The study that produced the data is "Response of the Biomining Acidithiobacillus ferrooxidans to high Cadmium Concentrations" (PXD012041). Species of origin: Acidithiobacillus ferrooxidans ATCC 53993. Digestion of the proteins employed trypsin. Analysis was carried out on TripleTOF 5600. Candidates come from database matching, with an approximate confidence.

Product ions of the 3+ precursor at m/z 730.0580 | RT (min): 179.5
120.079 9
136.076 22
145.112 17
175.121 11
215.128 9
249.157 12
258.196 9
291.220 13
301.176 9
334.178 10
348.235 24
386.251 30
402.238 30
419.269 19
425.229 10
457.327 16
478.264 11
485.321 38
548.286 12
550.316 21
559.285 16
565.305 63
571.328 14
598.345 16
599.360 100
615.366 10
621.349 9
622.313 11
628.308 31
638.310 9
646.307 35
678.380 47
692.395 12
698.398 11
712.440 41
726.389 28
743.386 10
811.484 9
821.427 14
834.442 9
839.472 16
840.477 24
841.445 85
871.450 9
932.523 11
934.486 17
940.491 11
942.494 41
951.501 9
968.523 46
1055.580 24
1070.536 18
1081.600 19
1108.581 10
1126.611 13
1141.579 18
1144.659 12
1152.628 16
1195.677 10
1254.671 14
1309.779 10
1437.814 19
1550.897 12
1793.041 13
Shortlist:
  (+144.10)-TTPDSPVIDALIEAAMAGK(+144.10) (0.99)
Theoretical neutral mass: 2187.1701 Da; Explained intensity: 19%; Bonds covered: 12 of 18; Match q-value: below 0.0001; Protein: Polyphosphate kinase (ppk, B7JBX8); Species: Acidithiobacillus ferrooxidans; Residues the ladder does not order: T1-D4, P6-D9
Assignments: b5 646.307 | b5-H2O 628.308 | y2 348.235 | y4 550.316 | y3 419.269 | b9 1070.536 | b10 1141.579 | b4 559.285 | b11 1254.671 | y7 821.427 | y1 291.220 | y6 692.395 | y5 621.349